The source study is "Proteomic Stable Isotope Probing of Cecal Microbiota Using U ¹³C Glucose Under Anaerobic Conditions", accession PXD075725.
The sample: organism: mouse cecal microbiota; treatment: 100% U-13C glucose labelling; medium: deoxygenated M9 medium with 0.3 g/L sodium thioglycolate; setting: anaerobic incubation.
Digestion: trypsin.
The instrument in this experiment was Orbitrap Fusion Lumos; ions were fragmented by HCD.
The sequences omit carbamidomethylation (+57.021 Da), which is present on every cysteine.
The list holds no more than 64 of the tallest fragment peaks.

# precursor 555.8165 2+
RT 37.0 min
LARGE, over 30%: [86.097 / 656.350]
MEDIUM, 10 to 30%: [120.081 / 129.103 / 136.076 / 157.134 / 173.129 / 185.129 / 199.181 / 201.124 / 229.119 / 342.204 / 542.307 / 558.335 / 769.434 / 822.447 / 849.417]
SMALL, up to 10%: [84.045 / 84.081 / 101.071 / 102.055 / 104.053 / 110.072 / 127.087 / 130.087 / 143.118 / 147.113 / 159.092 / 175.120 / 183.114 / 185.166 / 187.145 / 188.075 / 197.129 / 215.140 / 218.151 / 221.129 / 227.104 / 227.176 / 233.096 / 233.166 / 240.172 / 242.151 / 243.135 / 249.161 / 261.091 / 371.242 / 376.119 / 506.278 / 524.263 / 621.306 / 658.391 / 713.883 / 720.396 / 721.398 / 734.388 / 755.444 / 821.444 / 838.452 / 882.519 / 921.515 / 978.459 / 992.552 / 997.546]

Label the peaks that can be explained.
y1 +R	175.120
y3 +PV	371.242
y5 +GN	542.307
y6 +N	656.350
y7 +L	769.434
y8 +I	882.519
y9 +D	997.546
b2 +ID	229.119
b3 +I	342.204
a2	201.124
imm(L/I)	86.097

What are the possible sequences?
  IDILNGNPVR (0.99)

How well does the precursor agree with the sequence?
The calculated m/z comes out at 555.8169, for an error of -0.8 ppm.

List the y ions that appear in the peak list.
y1, y3, y5, y6, y7, y8 and y9.

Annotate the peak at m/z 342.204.
m/z 342.204 is labelled b3, which refers to the first 3 residues (IDI), charge 1+.

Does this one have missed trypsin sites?
Count: 0.